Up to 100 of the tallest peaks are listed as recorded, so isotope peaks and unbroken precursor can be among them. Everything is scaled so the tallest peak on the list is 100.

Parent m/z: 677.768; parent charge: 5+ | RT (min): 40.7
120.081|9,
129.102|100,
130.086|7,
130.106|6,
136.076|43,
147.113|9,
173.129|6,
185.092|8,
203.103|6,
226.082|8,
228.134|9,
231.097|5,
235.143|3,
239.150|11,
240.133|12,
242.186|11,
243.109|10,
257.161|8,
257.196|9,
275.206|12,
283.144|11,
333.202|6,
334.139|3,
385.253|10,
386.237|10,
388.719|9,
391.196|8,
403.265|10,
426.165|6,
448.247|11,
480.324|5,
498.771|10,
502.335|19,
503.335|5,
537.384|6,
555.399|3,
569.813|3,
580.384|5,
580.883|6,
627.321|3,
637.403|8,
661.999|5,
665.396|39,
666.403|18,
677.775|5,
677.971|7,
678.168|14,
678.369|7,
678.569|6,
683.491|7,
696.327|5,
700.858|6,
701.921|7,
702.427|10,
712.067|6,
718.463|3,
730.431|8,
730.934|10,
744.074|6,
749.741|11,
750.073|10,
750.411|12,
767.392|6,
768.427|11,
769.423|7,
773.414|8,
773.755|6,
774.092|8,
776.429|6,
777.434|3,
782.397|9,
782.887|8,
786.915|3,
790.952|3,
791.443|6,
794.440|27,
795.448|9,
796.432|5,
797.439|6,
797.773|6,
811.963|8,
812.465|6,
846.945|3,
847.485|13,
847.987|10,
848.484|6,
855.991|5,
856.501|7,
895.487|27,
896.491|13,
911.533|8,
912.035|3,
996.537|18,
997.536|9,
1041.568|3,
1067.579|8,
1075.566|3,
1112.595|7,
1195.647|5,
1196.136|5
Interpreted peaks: 129.102 y1-H2O, 136.076 Imm-Y, 665.396 y5, 895.487 y7, 794.440 y6, 502.335 y4, 996.537 y8, 666.403 y5 13C, 896.491 y7 13C, 847.485 b15++, 275.206 y2, 750.411 b19+++ 13C2, 242.186 b2, 749.741 b19+++, 448.247 y7++, 730.934 b13++ 13C, 385.253 y3-H2O, 847.987 b15++ 13C, 403.265 y3, 386.237 y3-NH3, 498.771 y8++, 750.073 b19+++ 13C, 702.427 b12++ 13C, 388.719 y6-H2O++, 795.448 y6 13C, 147.113 y1, 120.081 Imm-F, 257.196 y2-H2O, 228.134 LN internal, 997.536 y8 13C, 391.196 YVQ internal, 773.414 b20+++, 257.161 QK internal, 185.092 TT-H2O internal, 811.963 b14++, 1067.579 y9, 730.431 b13++, 911.533 b16++, 774.092 b20+++ 13C2, 637.403 b11++, 701.921 b12++, 130.086 y1-NH3, 683.491 b6, 773.755 b20+++ 13C, 203.103 TT internal, 426.165 YFD internal, 333.202 y5++, 700.858 y12++, 537.384 b5-H2O, 848.484 b15++ 13C2, 776.429 y6-H2O, 812.465 b14++ 13C, 130.106 y1-H2O 13C, 580.883 b10++ 13C, 580.384 b10++, 480.324 b8++, 503.335 y4 13C, 231.097 TE internal, 627.321 y11++, 555.399 b5, 334.139 FDA internal, 777.434 y6-H2O 13C, 569.813 y10++, 912.035 b16++ 13C
Interpretation: IKKKGKIYSLNEGYAKYFDAATTEYVQKK (high, 99%)
Modifications: none | Chemical formula: C157H246N38O45 | Calculated monoisotopic mass: 3383.8129 Da | Intensity explained: 76% | Bond coverage: 23 of 28

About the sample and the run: Sample organism: Homo sapiens. Proteins were digested with trypsin. MS2 fragmentation method: HCD.